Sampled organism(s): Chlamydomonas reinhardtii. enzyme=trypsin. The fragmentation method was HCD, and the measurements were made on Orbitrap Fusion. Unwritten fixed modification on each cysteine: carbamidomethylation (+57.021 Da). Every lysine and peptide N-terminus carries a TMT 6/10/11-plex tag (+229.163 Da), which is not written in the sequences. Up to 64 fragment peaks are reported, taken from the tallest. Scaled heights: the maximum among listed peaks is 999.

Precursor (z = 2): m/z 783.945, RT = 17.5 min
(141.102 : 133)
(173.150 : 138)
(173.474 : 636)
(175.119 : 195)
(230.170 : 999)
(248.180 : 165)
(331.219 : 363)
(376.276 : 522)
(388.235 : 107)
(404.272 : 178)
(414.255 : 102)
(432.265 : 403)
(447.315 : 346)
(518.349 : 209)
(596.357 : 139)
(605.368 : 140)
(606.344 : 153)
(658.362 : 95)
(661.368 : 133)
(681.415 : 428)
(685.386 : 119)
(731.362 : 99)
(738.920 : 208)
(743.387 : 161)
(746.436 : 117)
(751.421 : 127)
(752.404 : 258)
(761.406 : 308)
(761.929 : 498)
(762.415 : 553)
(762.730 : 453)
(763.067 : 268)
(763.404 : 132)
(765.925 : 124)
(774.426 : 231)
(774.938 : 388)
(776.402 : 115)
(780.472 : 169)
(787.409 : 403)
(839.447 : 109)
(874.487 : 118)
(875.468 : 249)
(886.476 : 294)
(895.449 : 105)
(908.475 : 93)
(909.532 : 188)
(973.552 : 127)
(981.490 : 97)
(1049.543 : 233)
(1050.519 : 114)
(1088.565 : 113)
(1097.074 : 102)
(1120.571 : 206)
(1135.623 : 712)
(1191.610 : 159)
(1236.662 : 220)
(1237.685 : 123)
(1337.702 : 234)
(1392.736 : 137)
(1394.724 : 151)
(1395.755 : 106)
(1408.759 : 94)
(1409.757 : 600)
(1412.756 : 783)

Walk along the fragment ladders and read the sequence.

Precursor record: m/z 783.945 | charge 2+ | neutral mass 1565.875 Da.

y ladder, starting at 19.018 for water plus a proton, read from the C-terminus:
y1 376.276: +357.258 = K(+229.16)
y2 447.315: +71.039 = A
y3 518.349: +71.034 = A
y4 681.415: +163.066 = Y
y5 780.472: +99.057 = V
y6 909.532: +129.060 = E
y8 1135.623: +226.091 = a gap, perhaps E + P
y9 1236.662: +101.039 = T
Remaining mass between the last y ion and MH+: 330.22 = T with the terminal +229.16

b-ion series, N-terminus onward, starting at 1.007 (a proton):
b1 331.219: +330.212 = T with the terminal +229.16
b2 432.265: +101.046 = T
b4 658.362: +226.097 = a gap, perhaps E + P
b5 787.409: +129.047 = E
b6 886.476: +99.067 = V
b7 1049.543: +163.067 = Y
b8 1120.571: +71.028 = A
b9 1191.610: +71.039 = A
Last b -> MH+ - H2O (whole peptide): 357.26 = K(+229.16)

From these steps alone: TT{226.097}EVYAAK.

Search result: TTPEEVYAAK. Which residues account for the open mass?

226.097 Da is PE, whose residues add up to 226.095.
The whole peptide comes to 1565.871 Da, against 1565.875 measured.

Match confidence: very strong
What each peak is:
230.170	intact tag
331.219	b1
376.276	y1
404.272	a2
414.255	b2-H2O
432.265	b2
447.315	y2
518.349	y3
658.362	b4
681.415	y4
774.938	parent-H2O 2+
780.472	y5
787.409	b5
886.476	b6
909.532	y6
1049.543	b7
1120.571	b8
1135.623	y8
1191.610	b9
1236.662	y9